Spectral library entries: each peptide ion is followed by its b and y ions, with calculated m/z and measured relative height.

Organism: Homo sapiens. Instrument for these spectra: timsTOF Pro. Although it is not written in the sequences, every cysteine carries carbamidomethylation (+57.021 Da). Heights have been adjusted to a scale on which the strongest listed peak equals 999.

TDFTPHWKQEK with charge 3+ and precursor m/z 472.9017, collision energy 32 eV
[
    1141.542 / 106 (b9)
    855.447 / 552 (y6)
    718.388 / 658 (y5)
    532.309 / 987 (y4)
    476.754 / 999 (y7(2+))
    404.214 / 928 (y3)
    276.155 / 905 (y2)
]

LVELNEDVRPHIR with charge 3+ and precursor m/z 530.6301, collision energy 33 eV
[
    777.484 / 398 (y6)
    738.900 / 571 (y12(2+))
    689.365 / 834 (y11(2+))
    624.844 / 999 (y10(2+))
    568.302 / 436 (y9(2+))
    522.315 / 661 (y4)
    389.246 / 864 (y6(2+))
    342.202 / 871 (b3)
]

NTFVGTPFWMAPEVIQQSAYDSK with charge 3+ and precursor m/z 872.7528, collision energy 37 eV
[
    1478.677 / 609 (b13)
    1435.706 / 341 (y13)
    1364.669 / 528 (y12)
    1138.574 / 439 (y10)
    1078.012 / 536 (y19(2+))
    1050.504 / 366 (b9)
    1039.505 / 382 (y9)
    998.977 / 690 (y17(2+))
    950.451 / 406 (y16(2+))
    926.421 / 999 (y8)
    864.425 / 666 (b8)
    798.363 / 593 (y7)
    718.357 / 495 (y13(2+))
    717.357 / 552 (b7)
    682.838 / 804 (y12(2+))
    670.304 / 244 (y6)
    620.304 / 641 (b6)
    512.235 / 894 (y4)
    463.714 / 910 (y8(2+))
    462.235 / 625 (b4)
    349.172 / 918 (y3)
    234.145 / 495 (y2)
]